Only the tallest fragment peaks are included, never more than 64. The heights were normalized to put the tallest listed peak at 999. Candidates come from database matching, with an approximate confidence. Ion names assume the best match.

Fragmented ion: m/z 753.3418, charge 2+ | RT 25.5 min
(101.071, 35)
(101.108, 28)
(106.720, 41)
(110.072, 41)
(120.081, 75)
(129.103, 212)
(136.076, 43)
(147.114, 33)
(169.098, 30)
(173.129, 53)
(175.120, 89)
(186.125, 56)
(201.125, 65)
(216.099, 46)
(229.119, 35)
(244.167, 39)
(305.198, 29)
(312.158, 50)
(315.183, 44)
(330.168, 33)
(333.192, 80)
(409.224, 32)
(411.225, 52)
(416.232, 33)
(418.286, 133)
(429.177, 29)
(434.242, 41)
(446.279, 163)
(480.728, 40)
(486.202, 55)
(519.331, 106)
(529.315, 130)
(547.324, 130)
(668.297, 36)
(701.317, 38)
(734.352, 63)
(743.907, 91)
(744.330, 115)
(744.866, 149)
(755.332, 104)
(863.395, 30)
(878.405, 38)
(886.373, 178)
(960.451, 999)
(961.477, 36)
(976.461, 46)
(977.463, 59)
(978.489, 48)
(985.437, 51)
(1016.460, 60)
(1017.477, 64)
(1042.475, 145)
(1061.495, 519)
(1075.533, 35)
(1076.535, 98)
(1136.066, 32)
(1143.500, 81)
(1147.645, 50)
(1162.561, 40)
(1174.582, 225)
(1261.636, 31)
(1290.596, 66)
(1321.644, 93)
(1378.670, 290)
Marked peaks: 175.120 -> y1 +R, 409.224 -> y3 +AY, 668.297 -> y6 +GSD, 755.332 -> y7 +S, 886.373 -> y8 +M, 985.437 -> y9 +V, 1042.475 -> y10 +G, 1143.500 -> y11 +T, 1290.596 -> y12 +F, 216.099 -> b2 +QS, 101.071 -> a1, 744.330 -> parent-H2O++, 120.081 -> immonium F, 136.076 -> immonium Y
Rank 1: QSFTGVMSGSDAYR [0.99]
Molecular formula: C63H96N18O23S
Calculated monoisotopic mass: 1504.6616 Da
Precursor error: +4.9 ppm
Matched intensity: 18%
Backbone bonds with an ion: 9 of 13
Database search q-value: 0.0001
Protein match: DNA phosphorothioation-dependent restriction protein DptH (SAMN02745219_01086, A0A1M6E0T0)
Residues: 194-207

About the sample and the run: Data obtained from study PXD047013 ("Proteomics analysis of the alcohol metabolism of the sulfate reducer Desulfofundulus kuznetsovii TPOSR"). The sample originates from Desulfofundulus sp. TPOSR. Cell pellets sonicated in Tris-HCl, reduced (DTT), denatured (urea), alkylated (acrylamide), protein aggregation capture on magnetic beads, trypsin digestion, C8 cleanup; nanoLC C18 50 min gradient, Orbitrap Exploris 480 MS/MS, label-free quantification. Conditions of this sample: strain: TPOSR (DSM 110707); genome: GCF_011393055.1; material: cells; treatment: lactate (20 mM) as electron donor; time: mid-exponential phase. The protease used was trypsin. The spectra come from Orbitrap Exploris 480, and fragmentation was by HCD.